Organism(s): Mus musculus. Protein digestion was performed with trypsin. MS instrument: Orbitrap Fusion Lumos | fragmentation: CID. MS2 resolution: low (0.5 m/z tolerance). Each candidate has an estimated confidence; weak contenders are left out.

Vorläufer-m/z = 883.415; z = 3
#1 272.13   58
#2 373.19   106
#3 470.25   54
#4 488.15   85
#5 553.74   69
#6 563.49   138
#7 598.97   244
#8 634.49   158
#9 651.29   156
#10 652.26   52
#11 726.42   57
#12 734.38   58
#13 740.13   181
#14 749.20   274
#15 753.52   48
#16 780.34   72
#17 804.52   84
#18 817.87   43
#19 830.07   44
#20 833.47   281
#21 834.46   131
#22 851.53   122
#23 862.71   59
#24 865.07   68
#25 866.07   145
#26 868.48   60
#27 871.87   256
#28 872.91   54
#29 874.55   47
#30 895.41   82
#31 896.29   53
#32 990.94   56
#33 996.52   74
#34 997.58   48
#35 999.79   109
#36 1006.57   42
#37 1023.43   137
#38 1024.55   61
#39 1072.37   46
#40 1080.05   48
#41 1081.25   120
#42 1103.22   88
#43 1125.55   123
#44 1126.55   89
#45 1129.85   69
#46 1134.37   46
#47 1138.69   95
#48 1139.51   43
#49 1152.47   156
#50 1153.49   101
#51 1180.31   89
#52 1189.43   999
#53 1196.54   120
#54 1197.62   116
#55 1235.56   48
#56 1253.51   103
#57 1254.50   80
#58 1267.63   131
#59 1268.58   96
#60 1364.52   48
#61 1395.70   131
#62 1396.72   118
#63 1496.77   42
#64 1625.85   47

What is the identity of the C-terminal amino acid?
Arginine, R.

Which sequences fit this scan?
(tmt)-VGQGYVYEAAQTEQDEYDTPR
Match confidence: 0.99

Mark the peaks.
272.13 -> y2, 373.19 -> y3, 488.15 -> y4, 651.29 -> y5, 780.34 -> y6, 895.41 -> y7, 1023.43 -> y8, 1152.47 -> y9, 1253.51 -> y10, 734.38 -> b5, 833.47 -> b6, 996.52 -> b7, 1125.55 -> b8, 563.49 -> b8 2+, 1196.54 -> b9, 598.97 -> b9 2+, 1267.63 -> b10, 634.49 -> b10 2+, 1395.70 -> b11, 1496.77 -> b12, 749.20 -> b12 2+, 1625.85 -> b13, 999.79 -> b16 2+, 1081.25 -> b17 2+, 1138.69 -> b18 2+, 1189.43 -> b19 2+, 470.25 -> y4-H2O, 1134.37 -> y9-H2O, 1235.56 -> y10-H2O, 1364.52 -> y11-NH3, 817.87 -> y14-H2O 2+, 740.13 -> b12-H2O 2+, 804.52 -> b13-H2O 2+, 868.48 -> b14-H2O 2+, 1180.31 -> b19-H2O 2+, 652.26 -> y5 iso1, 834.46 -> b6 iso1, 896.29 -> y7 iso1, 997.58 -> b7 iso1, 1024.55 -> y8 iso1, 1126.55 -> b8 iso1, 1153.49 -> y9 iso1, 1254.50 -> y10 iso1, 1268.58 -> b10 iso1, 1396.72 -> b11 iso1

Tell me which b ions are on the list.
b5, b6, b7, b8, b9, b10, b11, b12, b13, b16, b17, b18 and b19.

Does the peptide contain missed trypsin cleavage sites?
No site was missed.